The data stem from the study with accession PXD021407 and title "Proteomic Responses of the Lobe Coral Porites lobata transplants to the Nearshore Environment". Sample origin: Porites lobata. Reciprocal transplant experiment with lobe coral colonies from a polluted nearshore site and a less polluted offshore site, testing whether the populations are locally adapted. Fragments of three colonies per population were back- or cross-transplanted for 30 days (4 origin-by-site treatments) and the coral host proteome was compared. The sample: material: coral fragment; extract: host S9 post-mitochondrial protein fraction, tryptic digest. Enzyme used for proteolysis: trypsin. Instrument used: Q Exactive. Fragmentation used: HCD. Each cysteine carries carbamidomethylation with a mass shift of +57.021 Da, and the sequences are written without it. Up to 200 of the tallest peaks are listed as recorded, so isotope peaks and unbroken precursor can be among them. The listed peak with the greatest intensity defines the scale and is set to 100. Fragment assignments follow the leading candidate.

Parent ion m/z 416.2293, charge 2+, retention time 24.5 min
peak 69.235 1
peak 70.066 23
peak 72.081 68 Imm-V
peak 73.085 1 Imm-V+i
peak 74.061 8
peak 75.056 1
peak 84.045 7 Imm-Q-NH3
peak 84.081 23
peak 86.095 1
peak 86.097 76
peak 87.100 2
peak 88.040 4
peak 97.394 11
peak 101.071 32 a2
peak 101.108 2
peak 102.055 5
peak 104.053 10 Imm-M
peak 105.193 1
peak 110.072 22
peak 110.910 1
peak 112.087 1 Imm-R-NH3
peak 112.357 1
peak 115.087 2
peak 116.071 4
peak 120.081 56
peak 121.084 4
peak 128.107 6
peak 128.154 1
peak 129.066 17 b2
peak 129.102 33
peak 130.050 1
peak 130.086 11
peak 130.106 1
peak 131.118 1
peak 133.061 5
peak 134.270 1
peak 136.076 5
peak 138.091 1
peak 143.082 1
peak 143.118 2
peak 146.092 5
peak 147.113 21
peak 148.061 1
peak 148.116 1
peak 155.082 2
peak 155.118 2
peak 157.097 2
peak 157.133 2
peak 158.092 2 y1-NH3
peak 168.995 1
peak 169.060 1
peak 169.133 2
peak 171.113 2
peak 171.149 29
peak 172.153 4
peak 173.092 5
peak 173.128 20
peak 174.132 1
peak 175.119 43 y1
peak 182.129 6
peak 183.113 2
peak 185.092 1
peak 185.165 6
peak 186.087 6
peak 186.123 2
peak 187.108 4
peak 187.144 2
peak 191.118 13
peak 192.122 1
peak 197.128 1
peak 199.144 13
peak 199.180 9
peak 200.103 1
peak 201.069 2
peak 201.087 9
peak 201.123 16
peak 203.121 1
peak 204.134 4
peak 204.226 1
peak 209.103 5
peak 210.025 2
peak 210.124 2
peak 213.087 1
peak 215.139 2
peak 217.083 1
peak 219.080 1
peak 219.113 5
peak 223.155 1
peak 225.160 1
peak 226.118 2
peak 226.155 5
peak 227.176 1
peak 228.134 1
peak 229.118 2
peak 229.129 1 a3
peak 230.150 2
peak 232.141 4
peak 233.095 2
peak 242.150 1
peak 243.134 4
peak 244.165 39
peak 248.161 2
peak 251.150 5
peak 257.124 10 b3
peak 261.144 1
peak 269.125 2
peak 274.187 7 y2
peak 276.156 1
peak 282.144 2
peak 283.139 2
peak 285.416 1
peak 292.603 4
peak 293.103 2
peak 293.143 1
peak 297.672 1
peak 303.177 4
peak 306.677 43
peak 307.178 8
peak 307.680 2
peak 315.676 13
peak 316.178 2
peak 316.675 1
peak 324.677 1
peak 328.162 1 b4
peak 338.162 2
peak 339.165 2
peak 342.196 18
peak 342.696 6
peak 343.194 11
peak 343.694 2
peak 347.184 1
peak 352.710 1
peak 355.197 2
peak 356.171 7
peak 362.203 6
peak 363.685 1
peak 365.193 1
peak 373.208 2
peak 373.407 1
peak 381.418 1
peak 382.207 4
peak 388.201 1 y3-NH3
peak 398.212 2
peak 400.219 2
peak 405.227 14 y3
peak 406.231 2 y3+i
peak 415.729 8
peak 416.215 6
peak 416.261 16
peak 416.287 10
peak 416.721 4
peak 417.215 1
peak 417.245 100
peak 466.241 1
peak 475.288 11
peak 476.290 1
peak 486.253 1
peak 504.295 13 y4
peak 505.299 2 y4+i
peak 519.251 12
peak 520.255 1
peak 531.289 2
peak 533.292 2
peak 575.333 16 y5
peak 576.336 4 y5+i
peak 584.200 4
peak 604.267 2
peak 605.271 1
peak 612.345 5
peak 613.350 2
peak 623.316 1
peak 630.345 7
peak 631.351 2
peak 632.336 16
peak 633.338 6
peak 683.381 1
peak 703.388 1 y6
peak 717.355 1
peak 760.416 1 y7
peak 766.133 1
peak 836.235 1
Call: AGQAVMVR
Confidence in the match: high, 99%
Precursor error: +0.9 ppm
Share of listed intensity explained: 20%
Bond coverage: 7 of 7
Order taken from the database: none